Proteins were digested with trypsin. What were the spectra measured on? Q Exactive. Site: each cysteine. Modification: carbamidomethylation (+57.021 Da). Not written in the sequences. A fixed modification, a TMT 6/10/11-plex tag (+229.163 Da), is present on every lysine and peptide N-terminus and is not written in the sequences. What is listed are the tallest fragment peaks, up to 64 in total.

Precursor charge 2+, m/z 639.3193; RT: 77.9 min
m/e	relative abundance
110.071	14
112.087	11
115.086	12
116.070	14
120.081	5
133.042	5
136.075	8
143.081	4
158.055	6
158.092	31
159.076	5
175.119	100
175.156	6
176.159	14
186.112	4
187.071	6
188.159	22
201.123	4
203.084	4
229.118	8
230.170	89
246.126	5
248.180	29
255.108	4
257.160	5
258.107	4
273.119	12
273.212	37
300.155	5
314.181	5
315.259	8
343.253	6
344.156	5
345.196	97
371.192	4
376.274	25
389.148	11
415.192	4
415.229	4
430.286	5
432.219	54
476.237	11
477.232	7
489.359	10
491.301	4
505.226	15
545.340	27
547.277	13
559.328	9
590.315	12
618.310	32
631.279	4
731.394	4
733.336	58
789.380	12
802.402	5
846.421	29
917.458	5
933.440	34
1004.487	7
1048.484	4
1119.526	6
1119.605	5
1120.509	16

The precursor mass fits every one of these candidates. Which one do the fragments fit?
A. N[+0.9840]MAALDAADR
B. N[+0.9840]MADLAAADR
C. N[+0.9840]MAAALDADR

Answer: A
Matched fragment ions of the b and y series: 11 for A, 9 for B and 8 for C.

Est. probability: 0.99
Identified fragments: {"175.119": "y(1)+", "345.196": "b(1)+", "230.170": "intact tag", "432.219": "y(4)+", "933.440": "y(9)+", "618.310": "b(4)+", "158.092": "y(1)-NH3+", "846.421": "b(6)+", "547.277": "b(3)+", "590.315": "a(4)+", "273.119": "y(2)-NH3+", "115.086": "int. AA-CO", "476.237": "b(2)+", "112.087": "imm(R-NH3)", "229.118": "int. LD", "187.071": "int. DA", "917.458": "b(7)+", "802.402": "y(8)+", "300.155": "int. ALD", "159.076": "int. DA-CO", "344.156": "y(3)-NH3+", "731.394": "b(5)+", "143.081": "int. AA", "258.107": "int. DAA", "371.192": "int. AALD", "201.123": "int. LD-CO", "203.084": "int. MA", "415.192": "y(4)-NH3+"}